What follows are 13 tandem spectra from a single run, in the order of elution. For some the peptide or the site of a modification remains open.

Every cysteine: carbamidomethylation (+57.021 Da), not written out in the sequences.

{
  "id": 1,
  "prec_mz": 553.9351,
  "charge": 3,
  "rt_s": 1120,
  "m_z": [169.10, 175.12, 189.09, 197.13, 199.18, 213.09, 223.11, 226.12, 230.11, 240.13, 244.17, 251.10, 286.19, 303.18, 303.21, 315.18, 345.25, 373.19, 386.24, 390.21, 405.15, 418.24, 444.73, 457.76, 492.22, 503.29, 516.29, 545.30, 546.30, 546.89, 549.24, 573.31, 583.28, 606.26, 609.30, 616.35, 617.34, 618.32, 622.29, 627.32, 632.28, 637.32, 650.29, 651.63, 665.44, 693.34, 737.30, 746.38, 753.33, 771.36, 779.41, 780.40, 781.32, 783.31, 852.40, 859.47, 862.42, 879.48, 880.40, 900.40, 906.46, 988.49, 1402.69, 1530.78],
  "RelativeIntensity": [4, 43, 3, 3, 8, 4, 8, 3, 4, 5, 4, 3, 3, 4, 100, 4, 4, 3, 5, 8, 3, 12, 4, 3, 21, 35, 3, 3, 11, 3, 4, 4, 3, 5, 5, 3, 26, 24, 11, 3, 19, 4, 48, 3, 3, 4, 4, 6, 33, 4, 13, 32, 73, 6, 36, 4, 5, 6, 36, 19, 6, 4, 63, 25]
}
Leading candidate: GRYDGTMVYAQN[+0.9840]KR (almost certain, 99%)
Order taken from the database: G1-D4
Fragment annotation: 175.12 (y1 +R) | 303.21 (y2 +K) | 418.24 (y3 +N[+0.9840]) | 546.30 (y4 +Q) | 617.34 (y5 +A) | 780.40 (y6 +Y) | 879.48 (y7 +V) | 492.22 (b4) | 549.24 (b5 +G) | 650.29 (b6 +T) | 781.32 (b7 +M) | 880.40 (b8 +V) | 286.19 (y2-NH3) | 632.28 (b6-H2O) | 622.29 (a6) | 753.33 (a7) | 852.40 (a8)

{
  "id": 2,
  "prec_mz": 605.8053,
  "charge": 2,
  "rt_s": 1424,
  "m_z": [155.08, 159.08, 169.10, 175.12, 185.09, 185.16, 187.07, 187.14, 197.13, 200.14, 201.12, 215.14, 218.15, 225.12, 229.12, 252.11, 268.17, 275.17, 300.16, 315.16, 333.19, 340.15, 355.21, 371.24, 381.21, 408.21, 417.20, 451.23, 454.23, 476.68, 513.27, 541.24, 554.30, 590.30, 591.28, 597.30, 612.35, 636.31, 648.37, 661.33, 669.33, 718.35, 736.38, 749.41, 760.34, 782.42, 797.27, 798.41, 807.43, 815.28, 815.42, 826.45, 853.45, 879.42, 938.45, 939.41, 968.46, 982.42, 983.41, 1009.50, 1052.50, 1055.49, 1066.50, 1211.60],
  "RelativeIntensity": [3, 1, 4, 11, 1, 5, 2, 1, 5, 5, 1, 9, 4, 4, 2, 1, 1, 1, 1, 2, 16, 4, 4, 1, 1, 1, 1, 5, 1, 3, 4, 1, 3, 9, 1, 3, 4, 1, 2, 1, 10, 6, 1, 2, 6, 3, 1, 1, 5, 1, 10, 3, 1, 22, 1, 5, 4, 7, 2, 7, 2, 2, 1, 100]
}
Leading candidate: ELDALDAQHAK (highly likely, 95%)
Order taken from the database: E1-L2, A7-Q8, A10-K11
Fragment annotation: 218.15 (y2 +AK) | 355.21 (y3 +H) | 554.30 (y5 +AQ) | 669.33 (y6 +D) | 782.42 (y7 +L) | 853.45 (y8 +A) | 968.46 (y9 +D) | 200.14 (y2-H2O) | 201.12 (y2-NH3) | 225.12 (b2-H2O) | 340.15 (b3-H2O) | 215.14 (a2) | 597.30 (precursor-NH3²⁺)

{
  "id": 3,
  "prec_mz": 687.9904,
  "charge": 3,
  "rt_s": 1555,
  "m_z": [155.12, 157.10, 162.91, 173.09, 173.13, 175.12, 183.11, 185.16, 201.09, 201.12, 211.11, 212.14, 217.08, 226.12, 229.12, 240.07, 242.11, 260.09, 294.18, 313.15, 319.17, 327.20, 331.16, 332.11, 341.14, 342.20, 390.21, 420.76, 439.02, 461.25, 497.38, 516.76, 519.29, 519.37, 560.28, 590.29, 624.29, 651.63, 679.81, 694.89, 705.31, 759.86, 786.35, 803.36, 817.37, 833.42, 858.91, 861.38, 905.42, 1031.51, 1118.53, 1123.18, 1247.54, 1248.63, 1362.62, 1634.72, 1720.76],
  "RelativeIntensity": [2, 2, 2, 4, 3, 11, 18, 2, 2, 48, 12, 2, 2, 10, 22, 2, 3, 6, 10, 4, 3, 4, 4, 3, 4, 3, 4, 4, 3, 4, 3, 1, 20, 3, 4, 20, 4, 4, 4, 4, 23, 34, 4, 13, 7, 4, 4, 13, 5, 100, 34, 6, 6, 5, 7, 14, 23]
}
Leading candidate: EVISN[+0.9840]GVDESPTKDEASQR (highly likely, 90%)
Order taken from the database: E1-V2, G6-V7, P11-T12, S17-Q18
Fragment annotation: 175.12 (y1 +R) | 390.21 (y3 +SQ) | 461.25 (y4 +A) | 590.29 (y5 +E) | 705.31 (y6 +D) | 833.42 (y7 +K) | 1031.51 (y9 +PT) | 1118.53 (y10 +S) | 624.29 (y11²⁺ +E) | 1362.62 (y12 +D) | 759.86 (y14²⁺ +GV) | 817.37 (y15²⁺ +N[+0.9840]) | 1720.76 (y16 +S) | 229.12 (b2 +EV) | 342.20 (b3 +I) | 211.11 (b2-H2O) | 201.12 (a2) | 157.10 (internal GV) | 173.09 (internal EA-CO) | 201.09 (internal EA) | 217.08 (internal ES) | 260.09 (internal SN[+0.9840]G) | 327.20 (internal PTK) | 332.11 (internal DES)

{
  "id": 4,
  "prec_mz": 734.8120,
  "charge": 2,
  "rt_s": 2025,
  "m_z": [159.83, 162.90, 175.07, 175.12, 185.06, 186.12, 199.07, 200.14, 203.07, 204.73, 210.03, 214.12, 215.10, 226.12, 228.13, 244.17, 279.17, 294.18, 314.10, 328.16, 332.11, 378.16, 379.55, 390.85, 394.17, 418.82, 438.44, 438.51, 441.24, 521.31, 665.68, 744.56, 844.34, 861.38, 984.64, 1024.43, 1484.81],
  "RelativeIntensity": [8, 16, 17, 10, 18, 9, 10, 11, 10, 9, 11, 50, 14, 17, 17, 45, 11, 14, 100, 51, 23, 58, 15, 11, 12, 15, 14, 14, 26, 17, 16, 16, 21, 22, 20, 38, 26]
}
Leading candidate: DSELYQAMHSCK (highly likely, 90%)
Order taken from the database: D1-S2, Q6-H9, S10-K12
Fragment annotation: 394.17 (y3 +SCK) | 861.38 (y7) | 1024.43 (y8 +Y) | 203.07 (b2 +DS) | 332.11 (b3 +E) | 844.34 (y7-NH3) | 185.06 (b2-H2O) | 314.10 (b3-H2O) | 175.07 (a2)

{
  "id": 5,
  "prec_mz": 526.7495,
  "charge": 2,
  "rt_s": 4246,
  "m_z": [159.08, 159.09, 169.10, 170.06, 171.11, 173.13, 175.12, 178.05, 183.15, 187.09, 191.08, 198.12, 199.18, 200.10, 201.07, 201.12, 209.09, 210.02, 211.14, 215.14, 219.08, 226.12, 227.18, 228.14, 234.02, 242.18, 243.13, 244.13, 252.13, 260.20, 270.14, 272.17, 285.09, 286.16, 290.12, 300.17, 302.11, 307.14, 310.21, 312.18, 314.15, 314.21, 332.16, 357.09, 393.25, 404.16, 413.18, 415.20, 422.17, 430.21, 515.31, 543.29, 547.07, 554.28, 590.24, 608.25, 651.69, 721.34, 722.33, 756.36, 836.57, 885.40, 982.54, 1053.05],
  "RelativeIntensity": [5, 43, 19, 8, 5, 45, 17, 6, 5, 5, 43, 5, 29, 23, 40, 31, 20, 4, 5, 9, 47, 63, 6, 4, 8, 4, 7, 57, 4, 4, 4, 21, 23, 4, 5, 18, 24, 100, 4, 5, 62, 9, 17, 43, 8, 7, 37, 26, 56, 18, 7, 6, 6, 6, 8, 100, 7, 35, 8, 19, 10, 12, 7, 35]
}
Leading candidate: MSIIWDKC (almost certain, 99%)
Order taken from the database: M1-S2, K7-C8
Fragment annotation: 307.14 (y2 +KC) | 422.17 (y3 +D) | 608.25 (y4 +W) | 721.34 (y5 +I) | 219.08 (b2 +MS) | 332.16 (b3 +I) | 290.12 (y2-NH3) | 404.16 (y3-H2O) | 590.24 (y4-H2O) | 201.07 (b2-H2O) | 314.15 (b3-H2O) | 191.08 (a2) | 173.13 (internal SI-CO) | 199.18 (internal II-CO) | 201.12 (internal SI) | 227.18 (internal II) | 244.13 (internal DK) | 272.17 (internal IW-CO) | 300.17 (internal IW) | 302.11 (internal WD) | 314.21 (internal SII) | 415.20 (internal IWD) | 430.21 (internal WDK) | 543.29 (internal IWDK) | 159.09 (imm(W))

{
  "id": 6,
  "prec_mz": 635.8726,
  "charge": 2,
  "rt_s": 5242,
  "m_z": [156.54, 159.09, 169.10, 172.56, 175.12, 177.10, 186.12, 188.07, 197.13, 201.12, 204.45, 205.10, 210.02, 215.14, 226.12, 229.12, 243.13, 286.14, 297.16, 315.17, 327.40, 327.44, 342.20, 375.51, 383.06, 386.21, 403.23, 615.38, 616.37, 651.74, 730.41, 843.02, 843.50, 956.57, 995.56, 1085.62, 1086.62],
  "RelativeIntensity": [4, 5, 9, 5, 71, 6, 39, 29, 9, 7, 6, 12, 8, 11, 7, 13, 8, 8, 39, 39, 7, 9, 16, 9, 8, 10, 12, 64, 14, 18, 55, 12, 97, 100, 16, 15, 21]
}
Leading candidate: GKEIIDLVLDR (less likely, 35%); alternatively GKELIDLVLDR (less likely, 30%); alternatively GKELIDIVLDR (less likely, 30%)
I/L variants: identical fragment masses.
Fragment annotation (first sequence): 175.12 (y1 +R) | 403.23 (y3 +LD) | 615.38 (y5 +LV) | 730.41 (y6 +D) | 843.50 (y7 +I) | 956.57 (y8 +I) | 1085.62 (y9 +E) | 186.12 (b2 +GK) | 315.17 (b3 +E) | 386.21 (y3-NH3) | 169.10 (b2-NH3) | 297.16 (b3-H2O) | 201.12 (internal ID-CO) | 215.14 (internal EI-CO) | 229.12 (internal ID) | 243.13 (internal EI) | 342.20 (internal IID)

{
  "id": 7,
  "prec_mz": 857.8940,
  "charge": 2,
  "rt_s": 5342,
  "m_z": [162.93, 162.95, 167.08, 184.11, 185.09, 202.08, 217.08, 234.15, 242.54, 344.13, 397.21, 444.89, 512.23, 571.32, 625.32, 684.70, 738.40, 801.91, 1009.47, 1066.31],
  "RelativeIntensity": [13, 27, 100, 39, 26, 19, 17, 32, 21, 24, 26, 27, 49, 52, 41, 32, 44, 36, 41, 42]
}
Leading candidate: QMTTDDGDILLDYSK (highly likely, 90%)
Order taken from the database: Q1-I9, S14-K15
Fragment annotation: 234.15 (y2 +SK) | 397.21 (y3 +Y) | 512.23 (y4 +D) | 625.32 (y5 +L) | 738.40 (y6 +L) | 344.13 (b3-NH3)

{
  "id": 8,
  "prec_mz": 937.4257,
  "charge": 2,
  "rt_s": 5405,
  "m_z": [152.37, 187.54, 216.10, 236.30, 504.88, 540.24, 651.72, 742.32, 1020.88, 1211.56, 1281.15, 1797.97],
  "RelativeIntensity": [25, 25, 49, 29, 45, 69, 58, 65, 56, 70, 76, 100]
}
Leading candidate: TNTGSAMLEQVAMSDRY (highly likely, 90%)
Order taken from the database: T1-N2, T3-M7, L8-V11, A12-M13, S14-Y17
Fragment annotation: 540.24 (y4) | 742.32 (y6 +AM) | 1211.56 (y10) | 216.10 (b2 +TN)

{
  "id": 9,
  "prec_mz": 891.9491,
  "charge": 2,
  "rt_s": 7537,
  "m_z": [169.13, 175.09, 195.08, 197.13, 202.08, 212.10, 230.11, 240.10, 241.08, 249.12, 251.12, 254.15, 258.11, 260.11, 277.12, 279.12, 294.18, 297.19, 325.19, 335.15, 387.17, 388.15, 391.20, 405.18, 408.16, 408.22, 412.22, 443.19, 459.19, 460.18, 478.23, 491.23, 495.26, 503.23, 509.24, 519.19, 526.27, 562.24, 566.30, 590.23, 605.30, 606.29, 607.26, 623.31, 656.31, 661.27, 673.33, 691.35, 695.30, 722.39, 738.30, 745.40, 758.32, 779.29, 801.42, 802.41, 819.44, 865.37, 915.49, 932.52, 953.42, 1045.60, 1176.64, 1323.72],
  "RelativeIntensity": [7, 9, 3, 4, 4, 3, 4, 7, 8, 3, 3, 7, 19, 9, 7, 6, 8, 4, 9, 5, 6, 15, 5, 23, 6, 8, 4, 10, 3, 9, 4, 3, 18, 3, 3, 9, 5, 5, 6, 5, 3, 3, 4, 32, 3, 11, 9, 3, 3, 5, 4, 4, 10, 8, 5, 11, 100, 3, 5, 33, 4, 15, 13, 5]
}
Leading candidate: AMQEFMILPVGASNFK (almost certain, 99%)
Order taken from the database: A1-E4, F15-K16
Fragment annotation: 294.18 (y2 +FK) | 408.22 (y3 +N) | 495.26 (y4 +S) | 566.30 (y5 +A) | 623.31 (y6 +G) | 722.39 (y7 +V) | 819.44 (y8 +P) | 932.52 (y9 +L) | 1045.60 (y10 +I) | 1176.64 (y11 +M) | 1323.72 (y12 +F) | 460.18 (b4) | 607.26 (b5 +F) | 738.30 (b6 +M) | 391.20 (y3-NH3) | 478.23 (y4-NH3) | 605.30 (y6-H2O) | 606.29 (y6-NH3) | 801.42 (y8-H2O) | 802.41 (y8-NH3) | 915.49 (y9-NH3) | 590.23 (b5-NH3) | 175.09 (a2) | 169.13 (internal PV-CO) | 197.13 (internal PV) | 202.08 (internal SN) | 230.11 (internal QE-CO) | 240.10 (internal QE-H2O) | 249.12 (internal EF-CO) | 251.12 (internal FM-CO) | 254.15 (internal PVG) | 258.11 (internal QE) | 260.11 (internal MQ) | 277.12 (internal EF) | 279.12 (internal FM) | 325.19 (internal PVGA) | 387.17 (internal QEF-H2O) | 405.18 (internal QEF) | 408.16 (internal EFM) | 412.22 (internal PVGAS) | 526.27 (internal PVGASN)

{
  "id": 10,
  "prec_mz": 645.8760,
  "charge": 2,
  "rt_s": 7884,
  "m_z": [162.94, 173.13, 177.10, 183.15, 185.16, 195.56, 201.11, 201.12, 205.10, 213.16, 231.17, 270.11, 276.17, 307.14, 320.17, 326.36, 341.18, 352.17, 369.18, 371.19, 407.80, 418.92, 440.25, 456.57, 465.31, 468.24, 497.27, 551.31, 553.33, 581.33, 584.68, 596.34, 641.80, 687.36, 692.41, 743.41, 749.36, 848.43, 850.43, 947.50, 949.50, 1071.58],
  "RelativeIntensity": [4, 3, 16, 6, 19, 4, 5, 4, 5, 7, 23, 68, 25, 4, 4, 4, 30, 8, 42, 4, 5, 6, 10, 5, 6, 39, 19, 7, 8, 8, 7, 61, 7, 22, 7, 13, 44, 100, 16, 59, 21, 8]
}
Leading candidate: GFFKPGDVVIVL (almost certain, 99%)
Order taken from the database: G1-F2, K4-D7, V11-L12
Fragment annotation: 231.17 (y2 +VL) | 205.10 (b2 +GF) | 352.17 (b3 +F) | 749.36 (b7) | 848.43 (b8 +V) | 947.50 (b9 +V) | 213.16 (y2-H2O) | 177.10 (a2) | 270.11 (internal PGD) | 369.18 (internal PGDV) | 468.24 (internal PGDVV) | 581.33 (internal PGDVVI)

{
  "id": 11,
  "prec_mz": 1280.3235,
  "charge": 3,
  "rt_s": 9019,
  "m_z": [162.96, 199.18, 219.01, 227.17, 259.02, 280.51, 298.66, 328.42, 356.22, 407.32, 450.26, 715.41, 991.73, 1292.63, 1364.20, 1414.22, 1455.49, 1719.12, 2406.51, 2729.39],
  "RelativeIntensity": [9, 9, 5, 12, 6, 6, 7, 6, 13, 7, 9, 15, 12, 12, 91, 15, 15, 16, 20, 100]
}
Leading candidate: LIEVDQEWVPYSTDASLYIRPTFIGTEPSLGVSR (about even, 60%)
Fragment annotation: 715.41 (y7) | 1364.20 (y25²⁺) | 227.17 (b2 +LI) | 356.22 (b3 +E) | 199.18 (a2)

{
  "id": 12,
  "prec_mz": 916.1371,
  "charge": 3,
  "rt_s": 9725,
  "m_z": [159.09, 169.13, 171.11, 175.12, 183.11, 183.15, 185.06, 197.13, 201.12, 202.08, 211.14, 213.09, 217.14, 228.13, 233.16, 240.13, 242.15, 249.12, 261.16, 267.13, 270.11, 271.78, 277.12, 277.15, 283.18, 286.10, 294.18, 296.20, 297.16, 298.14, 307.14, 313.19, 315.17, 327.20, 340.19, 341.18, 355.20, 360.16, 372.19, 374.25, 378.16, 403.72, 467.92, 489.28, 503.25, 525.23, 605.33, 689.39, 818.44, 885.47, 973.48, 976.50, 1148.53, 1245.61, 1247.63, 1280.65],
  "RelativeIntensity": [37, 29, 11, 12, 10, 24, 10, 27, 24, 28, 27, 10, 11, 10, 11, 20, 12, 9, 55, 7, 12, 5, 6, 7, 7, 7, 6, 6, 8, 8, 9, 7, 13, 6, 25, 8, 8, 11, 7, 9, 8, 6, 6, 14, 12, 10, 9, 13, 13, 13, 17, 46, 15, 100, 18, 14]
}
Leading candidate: SNLVGMGIIPLEYLPGDSAESLGLSGR picked at isotope +1 (highly likely, 85%)
Order taken from the database: S1-N2, V4-L14, P15-D17, S18-A19, S21-L22, G23-G26
Fragment annotation: 175.12 (y1 +R) | 489.28 (y5) | 689.39 (y7 +SL) | 818.44 (y8 +E) | 976.50 (y10 +SA) | 1245.61 (y13 +PGD) | 202.08 (b2 +SN) | 315.17 (b3 +L) | 185.06 (b2-NH3) | 297.16 (b3-H2O) | 298.14 (b3-NH3) | 270.11 (internal PGD) | 327.20 (internal NLV) | 340.19 (internal PLE) | 503.25 (internal PLEY)

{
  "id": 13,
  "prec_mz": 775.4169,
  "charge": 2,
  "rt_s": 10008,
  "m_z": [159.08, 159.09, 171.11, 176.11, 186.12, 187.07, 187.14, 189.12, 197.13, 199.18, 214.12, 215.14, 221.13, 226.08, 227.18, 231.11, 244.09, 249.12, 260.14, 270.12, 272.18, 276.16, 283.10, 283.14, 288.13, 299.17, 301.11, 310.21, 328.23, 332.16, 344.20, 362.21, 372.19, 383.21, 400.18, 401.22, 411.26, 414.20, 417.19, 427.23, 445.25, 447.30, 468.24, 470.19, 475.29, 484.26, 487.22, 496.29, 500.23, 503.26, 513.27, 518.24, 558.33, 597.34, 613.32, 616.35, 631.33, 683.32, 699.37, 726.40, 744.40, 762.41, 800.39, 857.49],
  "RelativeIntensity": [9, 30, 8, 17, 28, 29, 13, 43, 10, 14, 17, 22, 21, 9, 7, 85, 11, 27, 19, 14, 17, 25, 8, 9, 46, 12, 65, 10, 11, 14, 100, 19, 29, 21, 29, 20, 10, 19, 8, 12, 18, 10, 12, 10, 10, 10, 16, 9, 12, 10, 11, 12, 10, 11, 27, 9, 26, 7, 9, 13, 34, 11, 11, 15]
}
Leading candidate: FTLITWIGENVSGL (highly likely, 90%)
Order taken from the database: F1-T2, T5-W6, I7-V11, G13-L14
Fragment annotation: 189.12 (y2 +GL) | 276.16 (y3 +S) | 249.12 (b2 +FT) | 362.21 (b3 +L) | 475.29 (b4 +I) | 762.41 (b6 +TW) | 171.11 (y2-H2O) | 231.11 (b2-H2O) | 344.20 (b3-H2O) | 558.33 (b5-H2O) | 744.40 (b6-H2O) | 857.49 (b7-H2O) | 221.13 (a2) | 447.30 (a4) | 283.10 (internal GEN-H2O) | 301.11 (internal GEN) | 310.21 (internal TLI-H2O) | 328.23 (internal TLI) | 400.18 (internal GENV) | 414.20 (internal IGEN) | 159.09 (imm(W))

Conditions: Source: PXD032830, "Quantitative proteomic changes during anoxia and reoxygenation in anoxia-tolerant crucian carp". Experimental condition: organism: Carassius carassius. Protein cleavage by trypsin. Data were collected on Q Exactive.